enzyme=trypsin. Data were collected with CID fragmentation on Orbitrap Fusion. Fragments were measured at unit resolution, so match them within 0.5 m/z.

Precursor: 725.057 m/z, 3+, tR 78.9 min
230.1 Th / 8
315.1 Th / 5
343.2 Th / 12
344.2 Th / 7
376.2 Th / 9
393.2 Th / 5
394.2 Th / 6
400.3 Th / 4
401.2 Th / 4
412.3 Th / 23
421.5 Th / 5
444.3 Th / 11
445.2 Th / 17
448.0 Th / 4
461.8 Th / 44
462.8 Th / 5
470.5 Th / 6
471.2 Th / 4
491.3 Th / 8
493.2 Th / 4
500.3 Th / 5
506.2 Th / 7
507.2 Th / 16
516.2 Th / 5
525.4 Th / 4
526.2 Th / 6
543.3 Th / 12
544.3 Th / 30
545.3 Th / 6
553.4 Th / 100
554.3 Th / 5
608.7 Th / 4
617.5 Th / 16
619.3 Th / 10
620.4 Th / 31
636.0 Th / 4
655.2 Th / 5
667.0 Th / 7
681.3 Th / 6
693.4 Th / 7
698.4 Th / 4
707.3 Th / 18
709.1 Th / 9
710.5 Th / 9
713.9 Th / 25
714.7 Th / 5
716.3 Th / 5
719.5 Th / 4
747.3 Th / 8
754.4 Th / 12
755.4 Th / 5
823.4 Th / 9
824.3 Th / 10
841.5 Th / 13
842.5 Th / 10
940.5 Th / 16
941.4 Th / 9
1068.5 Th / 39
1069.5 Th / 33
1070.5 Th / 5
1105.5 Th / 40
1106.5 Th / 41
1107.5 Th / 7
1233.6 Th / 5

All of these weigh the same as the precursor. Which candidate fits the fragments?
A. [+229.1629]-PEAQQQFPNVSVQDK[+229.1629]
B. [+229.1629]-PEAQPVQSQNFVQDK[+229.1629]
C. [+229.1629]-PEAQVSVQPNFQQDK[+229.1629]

It's C: [+229.1629]-PEAQVSVQPNFQQDK[+229.1629]. Match counts for b and y ions: 5 for A, 7 for B and 17 for C.

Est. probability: 0.99
Peak labels:
376.2: y1
461.8: b7-H2O^2
491.3: y2
544.3: y7-H2O^2
553.4: y7^2
617.5: y8^2
619.3: y3
655.2: b4
667.0: y9^2
710.5: y10^2
713.9: b11^2
747.3: y4
754.4: b5
755.4: b5 13C
823.4: b6-H2O
824.3: y12^2 or b6-NH3
841.5: b6
940.5: b7
941.4: b7 13C
1068.5: b8
1069.5: b8 13C
1105.5: y7
1233.6: y8